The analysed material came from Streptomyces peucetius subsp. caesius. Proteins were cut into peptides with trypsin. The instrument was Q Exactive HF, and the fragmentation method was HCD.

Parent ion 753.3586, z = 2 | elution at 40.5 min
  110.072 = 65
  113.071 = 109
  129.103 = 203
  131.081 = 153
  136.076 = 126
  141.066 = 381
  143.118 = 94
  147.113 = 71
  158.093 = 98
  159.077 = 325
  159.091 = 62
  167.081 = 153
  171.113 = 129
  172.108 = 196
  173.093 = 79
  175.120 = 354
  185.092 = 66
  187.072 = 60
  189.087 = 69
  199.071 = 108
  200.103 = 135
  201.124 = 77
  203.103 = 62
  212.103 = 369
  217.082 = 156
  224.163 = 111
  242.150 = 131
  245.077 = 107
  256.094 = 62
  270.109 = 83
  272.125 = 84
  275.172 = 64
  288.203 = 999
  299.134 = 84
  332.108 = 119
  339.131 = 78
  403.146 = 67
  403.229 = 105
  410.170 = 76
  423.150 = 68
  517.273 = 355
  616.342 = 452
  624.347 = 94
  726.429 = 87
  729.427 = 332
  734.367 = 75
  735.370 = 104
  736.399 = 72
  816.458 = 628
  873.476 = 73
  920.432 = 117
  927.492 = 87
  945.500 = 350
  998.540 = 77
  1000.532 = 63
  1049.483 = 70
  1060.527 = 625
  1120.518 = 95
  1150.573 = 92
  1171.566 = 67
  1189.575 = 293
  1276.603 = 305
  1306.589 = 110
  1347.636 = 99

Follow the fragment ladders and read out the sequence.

With a charge of 2+, the precursor at m/z 753.3586 amounts to 1504.703 Da as a neutral molecule.

y ladder (C-terminus first), start = water + proton (19.018):
y1 175.120: +156.102 = R
y2 288.203: +113.083 = L/I
y3 403.229: +115.026 = D
y4 517.273: +114.044 = N
y5 616.342: +99.069 = V
y6 729.427: +113.085 = L/I
y7 816.458: +87.031 = S
y8 945.500: +129.042 = E
y9 1060.527: +115.027 = D
y10 1189.575: +129.048 = E
y11 1276.603: +87.028 = S
y12 1347.636: +71.033 = A
Delta (MH+ - last y): 158.07 = a gap consistent with A + S, or G + T

From these steps alone: (158.07 Da)ASEDESLVNDLR. L stands for leucine or isoleucine, which have the same mass.

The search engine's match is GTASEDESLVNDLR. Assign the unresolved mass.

- GT: calculated 158.069, observed 158.07
The peptide's calculated mass is 1504.701 Da.

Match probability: 0.99
Peak labels: y2 288.203, y7 816.458, y9 1060.527, y5 616.342, b2-H2O 141.066, b3-H2O 212.103, y4 517.273, y1 175.120, y8 945.500, y6 729.427, b2 159.077, y11 1276.603, y10 1189.575, SE internal 217.082, a2 131.081, SED internal 332.108, SE-H2O internal 199.071, ED internal 245.077, y3 403.229, y12 1347.636, y1-NH3 158.093, y8-H2O 927.492, b4-H2O 299.134, TA internal 173.093, SL internal 201.124, SE-CO internal 189.087, y10-H2O 1171.566, ASED internal 403.146